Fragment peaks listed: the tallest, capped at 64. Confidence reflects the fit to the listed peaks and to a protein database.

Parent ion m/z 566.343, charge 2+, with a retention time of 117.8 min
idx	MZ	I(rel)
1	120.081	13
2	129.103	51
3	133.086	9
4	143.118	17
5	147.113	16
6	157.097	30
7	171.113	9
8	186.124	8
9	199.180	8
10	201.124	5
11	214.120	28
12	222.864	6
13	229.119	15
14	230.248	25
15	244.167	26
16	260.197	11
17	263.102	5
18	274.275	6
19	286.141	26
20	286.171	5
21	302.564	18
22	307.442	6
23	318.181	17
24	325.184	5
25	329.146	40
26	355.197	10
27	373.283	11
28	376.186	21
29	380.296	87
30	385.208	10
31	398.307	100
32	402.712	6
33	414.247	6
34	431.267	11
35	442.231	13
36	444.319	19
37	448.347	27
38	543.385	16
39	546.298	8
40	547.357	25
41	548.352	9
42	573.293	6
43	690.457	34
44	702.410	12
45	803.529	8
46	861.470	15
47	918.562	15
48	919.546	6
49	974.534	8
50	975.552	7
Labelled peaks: 120.081 = imm(F) | 129.103 = y(1)-18 | 147.113 = y(1) | 186.124 = a(2) | 214.120 = b(2) | 260.197 = y(2) | 318.181 = FVA internal | 329.146 = b(3) | 373.283 = y(3) | 376.186 = DLF internal | 431.267 = LFVA internal | 442.231 = b(4) | 444.319 = y(4) | 543.385 = y(5) | 690.457 = y(6) | 803.529 = y(7) | 918.562 = y(8)
Leading candidate: [+43.0058]-GLDLFVALLK
Confidence: 0.85
Close rivals: other, probability 0.15
Monoisotopic mass: 1130.6699 Da | Matched intensity: 37% | Backbone bonds with an ion: 8 of 9 | Source protein: Glutathione S-transferase epsilon (GSTe3, A0A077CUU7) | Observed mass: 1130.671 Da | Order not shown by the fragments: G1-L2

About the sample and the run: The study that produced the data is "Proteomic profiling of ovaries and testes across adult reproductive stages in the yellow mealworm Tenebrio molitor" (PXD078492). Species: Tenebrio molitor. Conditions of this sample: material: ovary; time: 1 days post-eclosion. The protease here was trypsin. MS/MS on Q Exactive HF, fragmentation by HCD.